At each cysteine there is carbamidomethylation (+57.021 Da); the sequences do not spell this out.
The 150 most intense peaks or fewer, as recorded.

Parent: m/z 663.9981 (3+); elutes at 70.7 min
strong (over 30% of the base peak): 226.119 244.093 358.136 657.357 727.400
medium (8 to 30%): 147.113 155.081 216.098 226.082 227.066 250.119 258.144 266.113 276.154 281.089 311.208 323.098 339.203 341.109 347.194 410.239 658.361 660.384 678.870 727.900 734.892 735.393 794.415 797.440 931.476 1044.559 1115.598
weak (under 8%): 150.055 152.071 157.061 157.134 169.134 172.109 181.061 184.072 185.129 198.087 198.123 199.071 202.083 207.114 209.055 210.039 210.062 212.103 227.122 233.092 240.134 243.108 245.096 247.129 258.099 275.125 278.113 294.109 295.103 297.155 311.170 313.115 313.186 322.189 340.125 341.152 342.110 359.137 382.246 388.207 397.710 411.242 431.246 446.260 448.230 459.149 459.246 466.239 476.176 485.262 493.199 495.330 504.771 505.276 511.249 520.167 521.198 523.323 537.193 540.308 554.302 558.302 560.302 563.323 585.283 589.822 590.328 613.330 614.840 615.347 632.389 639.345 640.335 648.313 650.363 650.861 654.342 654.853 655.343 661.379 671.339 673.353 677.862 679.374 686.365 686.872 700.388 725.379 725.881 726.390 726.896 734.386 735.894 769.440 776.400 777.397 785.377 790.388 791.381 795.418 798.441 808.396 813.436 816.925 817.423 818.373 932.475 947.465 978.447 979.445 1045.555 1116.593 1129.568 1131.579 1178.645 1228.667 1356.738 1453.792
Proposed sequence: DQNYP(+15.99)GAIAIHHPNVAEK
Conf.: 0.45
Runners-up: other - 0.55
Precursor neutral mass: 1988.972 Da
Fragment assignments: 244.093 (b2), 657.357 (y6), 358.136 (b3), 227.066 (b2-NH3), 341.109 (b3-NH3), 794.415 (y7), 931.476 (y8), 226.082 (b2-H2O), 147.113 (y1), 658.361 (y6+i), 1115.598 (y10), 250.119 (int NY-CO), 347.194 (y3), 735.393 (y14^2), 258.144 (y2-H2O), 678.870 (y13^2), 1044.559 (y9), 276.154 (y2), 216.098 (a2), 795.418 (y7+i), 466.239 (y8^2), 245.096 (b2+i), 776.400 (y7-H2O), 275.125 (int HH), 735.894 (y14^2+i), 340.125 (b3-H2O), 932.475 (y8+i), 521.198 (b4), 726.390 (y14-H2O^2), 558.302 (y10^2), 212.103 (int PN), 679.374 (y13^2+i), 311.170 (int PNV), 816.925 (y15^2), 359.137 (b3+i), 322.189 (int AIH), 243.108 (int QN), 511.249 (int PNVAE), 446.260 (y4), 1116.593 (y10+i), 614.840 (y11^2), 615.347 (y11^2+i), 1045.555 (y9+i), 560.302 (y5), 313.186 (int GAIA), 777.397 (y7-H2O+i), 639.345 (y6-H2O), 485.262 (int IHHP), 650.363 (y12^2), 278.113 (int NY), 157.134 (int AI-CO), 640.335 (y6-NH3), 459.246 (int AIHH), 388.207 (int IHH), 650.861 (y12^2+i), 342.110 (b3-NH3+i), 247.129 (int HH-CO), 726.896 (y14-H2O^2+i), 448.230 (int HPNV), 185.129 (int AI), 1228.667 (y11), 1356.738 (y13), 397.710 (y7^2), 817.423 (y15^2+i)

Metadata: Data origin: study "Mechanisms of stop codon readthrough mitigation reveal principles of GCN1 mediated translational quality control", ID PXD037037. The study covers Caenorhabditis elegans and Homo sapiens. The digestion used trypsin. Note that the data were acquired on Q Exactive HF with HCD fragmentation.